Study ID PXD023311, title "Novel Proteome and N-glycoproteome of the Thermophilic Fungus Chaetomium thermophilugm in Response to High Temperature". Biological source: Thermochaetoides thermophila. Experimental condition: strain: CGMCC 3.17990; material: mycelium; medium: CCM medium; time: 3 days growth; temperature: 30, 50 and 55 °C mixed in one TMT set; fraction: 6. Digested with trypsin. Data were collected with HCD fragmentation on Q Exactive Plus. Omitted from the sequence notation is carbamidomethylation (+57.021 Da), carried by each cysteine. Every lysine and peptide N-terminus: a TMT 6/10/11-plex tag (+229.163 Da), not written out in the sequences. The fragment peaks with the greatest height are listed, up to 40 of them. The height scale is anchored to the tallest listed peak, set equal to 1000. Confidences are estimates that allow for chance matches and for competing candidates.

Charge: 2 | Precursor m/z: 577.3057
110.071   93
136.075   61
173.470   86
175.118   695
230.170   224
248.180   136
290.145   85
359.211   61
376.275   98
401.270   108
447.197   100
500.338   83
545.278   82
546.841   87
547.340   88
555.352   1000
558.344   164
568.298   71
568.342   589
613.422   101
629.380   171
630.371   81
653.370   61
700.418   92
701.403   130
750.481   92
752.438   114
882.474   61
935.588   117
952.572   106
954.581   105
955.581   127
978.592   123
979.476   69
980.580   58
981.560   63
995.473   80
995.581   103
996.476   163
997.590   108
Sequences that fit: {"EISAAYN[Deamidated]R": "confident, 99%"}
Calculated mass: 1152.5978 Da
Precursor mass error: -0.8 ppm
Backbone bonds with an ion: 5 of 7
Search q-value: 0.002
Observed mass: 1152.597 Da
Fragment assignments:
ion	m/z
Y immonium	136.075
y1	175.118
intact tag	230.170
y2	290.145
b1	359.211
p-H2O 2+	568.298
b4	630.371
b5	701.403
b7	979.476